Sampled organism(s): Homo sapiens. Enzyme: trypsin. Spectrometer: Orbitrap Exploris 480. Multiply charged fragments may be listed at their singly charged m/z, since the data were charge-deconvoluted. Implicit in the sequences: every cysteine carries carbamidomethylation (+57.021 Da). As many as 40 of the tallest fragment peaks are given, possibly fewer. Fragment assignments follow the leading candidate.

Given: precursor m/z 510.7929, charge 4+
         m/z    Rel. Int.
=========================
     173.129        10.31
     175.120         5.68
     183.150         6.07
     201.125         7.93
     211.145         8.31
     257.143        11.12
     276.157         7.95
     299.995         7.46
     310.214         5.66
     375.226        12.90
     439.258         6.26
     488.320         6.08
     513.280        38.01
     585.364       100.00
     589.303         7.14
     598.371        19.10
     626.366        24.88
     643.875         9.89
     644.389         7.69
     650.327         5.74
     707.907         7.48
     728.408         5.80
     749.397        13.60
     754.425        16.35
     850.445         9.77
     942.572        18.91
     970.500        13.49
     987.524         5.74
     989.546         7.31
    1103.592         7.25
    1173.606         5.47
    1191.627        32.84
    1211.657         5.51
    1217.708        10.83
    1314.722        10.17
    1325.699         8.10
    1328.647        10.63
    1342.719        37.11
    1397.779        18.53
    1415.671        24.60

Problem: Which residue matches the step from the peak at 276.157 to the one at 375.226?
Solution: The peaks are 99.069 apart, matching valine (V) with residue mass 99.068.

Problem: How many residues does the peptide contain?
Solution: Residue count: 17.

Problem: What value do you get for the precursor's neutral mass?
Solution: That works out to 2039.142 Da: (m/z − 1.00728) × 4.

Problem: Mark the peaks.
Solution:
276.157 → y(2) +EK
375.226 → y(3) +V
585.364 → y(5) +PL
942.572 → y(8) +PFI
643.875 → y(11)(2+) +TDK
707.907 → y(12)(2+) +Q
513.280 → b(4)
257.143 → b(4)(2+)
626.366 → b(5) +L
754.425 → b(6) +Q
970.500 → b(8) +TD
1342.719 → b(11) +KPF
728.408 → b(12)(2+) +I
1397.779 → y(12)-NH3
1325.699 → b(11)-NH3
598.371 → a(5)
1314.722 → a(11)
183.150 → int(IP-CO)
211.145 → int(IP)
310.214 → int(PLV)
439.258 → int(PLVE)

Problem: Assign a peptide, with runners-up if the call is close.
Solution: LRNELQTDKPFIPLVEK
Probability: 99%

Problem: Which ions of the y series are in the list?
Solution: y2, y3, y5, y8, y11 and y12.

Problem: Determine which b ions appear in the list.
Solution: b4, b5, b6, b8, b11 and b12.